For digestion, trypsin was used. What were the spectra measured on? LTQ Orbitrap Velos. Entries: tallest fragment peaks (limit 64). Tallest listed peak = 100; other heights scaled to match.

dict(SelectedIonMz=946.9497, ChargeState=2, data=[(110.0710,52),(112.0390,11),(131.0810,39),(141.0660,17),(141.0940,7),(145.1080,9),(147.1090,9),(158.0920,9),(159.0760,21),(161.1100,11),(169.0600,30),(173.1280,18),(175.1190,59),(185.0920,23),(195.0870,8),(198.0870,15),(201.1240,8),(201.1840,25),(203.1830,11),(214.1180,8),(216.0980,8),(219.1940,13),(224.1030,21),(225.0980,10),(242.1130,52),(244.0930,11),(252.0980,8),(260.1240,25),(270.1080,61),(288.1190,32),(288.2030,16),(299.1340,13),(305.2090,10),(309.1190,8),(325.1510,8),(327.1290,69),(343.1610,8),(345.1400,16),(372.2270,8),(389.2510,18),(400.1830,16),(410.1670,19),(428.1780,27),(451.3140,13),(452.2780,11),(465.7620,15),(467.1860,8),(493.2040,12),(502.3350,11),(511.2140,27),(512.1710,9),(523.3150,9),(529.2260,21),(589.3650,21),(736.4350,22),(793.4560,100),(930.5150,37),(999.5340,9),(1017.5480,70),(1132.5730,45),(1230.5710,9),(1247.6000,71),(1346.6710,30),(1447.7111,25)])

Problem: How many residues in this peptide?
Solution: A total of 18 residues.

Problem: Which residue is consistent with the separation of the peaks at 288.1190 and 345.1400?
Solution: The observed gap, 57.0210, agrees with the residue mass of glycine (G), 57.0215.

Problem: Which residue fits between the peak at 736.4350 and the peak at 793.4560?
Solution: Difference 57.0210, in line with glycine (G) (residue mass 57.0215).

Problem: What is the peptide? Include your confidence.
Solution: [Acetyl]-SGTGTTVDDSHGFSLTIR, probability 0.99

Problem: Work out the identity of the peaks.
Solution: y7 (793.4560), y11 (1247.6000), y9 (1017.5480), b4-H2O (327.1290), b3-H2O (270.1080), y1 (175.1190), imm. H (110.0710), y10 (1132.5730), y8 (930.5150), b3 (288.1190), b2-H2O (169.0600), y12 (1346.6710), b5-H2O (428.1780), a3 (260.1240), y13 (1447.7111), y6 (736.4350), y5 (589.3650), a2 (159.0760), b6-H2O (529.2260), int TV-CO (173.1280), y3 (389.2510), y2 (288.2030), b4 (345.1400), int GTG-H2O (198.0870), y4 (502.3350), int SH (225.0980), y11-NH3 (1230.5710), y1-NH3 (158.0920), y9-H2O (999.5340), int TV (201.1240), int HG (195.0870), int GTG (216.0980), y3-NH3 (372.2270)

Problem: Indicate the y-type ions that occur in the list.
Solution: y1, y2, y3, y4, y5, y6, y7, y8, y9, y10, y11, y12 and y13.

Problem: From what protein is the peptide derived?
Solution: Ubiquilin (PHATRDRAFT_44323, B7FTQ2), residues 2 to 19.